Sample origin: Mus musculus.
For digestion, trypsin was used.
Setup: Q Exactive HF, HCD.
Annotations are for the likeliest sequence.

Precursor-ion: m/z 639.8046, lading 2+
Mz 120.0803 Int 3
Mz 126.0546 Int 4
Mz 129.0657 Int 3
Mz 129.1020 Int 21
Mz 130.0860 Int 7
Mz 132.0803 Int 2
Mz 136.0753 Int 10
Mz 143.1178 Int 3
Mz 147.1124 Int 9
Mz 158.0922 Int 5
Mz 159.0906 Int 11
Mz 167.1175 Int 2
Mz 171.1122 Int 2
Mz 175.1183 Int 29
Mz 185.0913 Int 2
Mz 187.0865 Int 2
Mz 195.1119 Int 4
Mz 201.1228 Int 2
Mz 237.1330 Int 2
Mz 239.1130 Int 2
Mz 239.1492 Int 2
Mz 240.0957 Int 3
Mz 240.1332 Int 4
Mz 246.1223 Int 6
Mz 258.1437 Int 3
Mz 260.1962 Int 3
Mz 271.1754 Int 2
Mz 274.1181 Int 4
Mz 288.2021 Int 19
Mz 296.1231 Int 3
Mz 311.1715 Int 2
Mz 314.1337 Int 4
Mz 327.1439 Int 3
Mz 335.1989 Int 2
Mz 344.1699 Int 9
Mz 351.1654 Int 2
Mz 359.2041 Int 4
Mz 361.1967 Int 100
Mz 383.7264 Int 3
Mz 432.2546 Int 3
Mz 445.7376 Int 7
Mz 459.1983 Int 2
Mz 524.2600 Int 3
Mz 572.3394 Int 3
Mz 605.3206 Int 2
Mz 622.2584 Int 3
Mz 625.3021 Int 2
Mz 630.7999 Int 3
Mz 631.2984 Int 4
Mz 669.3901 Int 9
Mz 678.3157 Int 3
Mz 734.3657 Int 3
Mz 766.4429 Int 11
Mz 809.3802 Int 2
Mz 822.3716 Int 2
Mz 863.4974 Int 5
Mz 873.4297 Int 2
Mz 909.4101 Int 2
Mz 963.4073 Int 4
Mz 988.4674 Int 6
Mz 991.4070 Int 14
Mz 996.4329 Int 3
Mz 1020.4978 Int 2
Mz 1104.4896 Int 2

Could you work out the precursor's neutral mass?
From (m/z − 1.00728) × 2 we get 1277.595 Da.

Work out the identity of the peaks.
mz,ion
175.12,y1+
288.20,y2+
605.32,y5+
734.37,y6+
445.74,y7++
274.12,b2+
991.41,b8+
1104.49,b9+
158.09,y1-NH3+
271.18,y2-NH3+
988.47,y8-NH3+
246.12,a2+
963.41,a8+
630.80,precursor-H2O++
631.30,precursor-NH3++
159.09,Imm-W

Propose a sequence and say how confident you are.
SWDRESTEIR
Probability correct: 0.99
Probably co-isolated: QKEQQPTDPPPPPTNLK [z=3] - y1+ 147.11, y2+ 260.20, y5+ 572.34, y6+ 669.39, y7+ 766.44, y8+ 863.50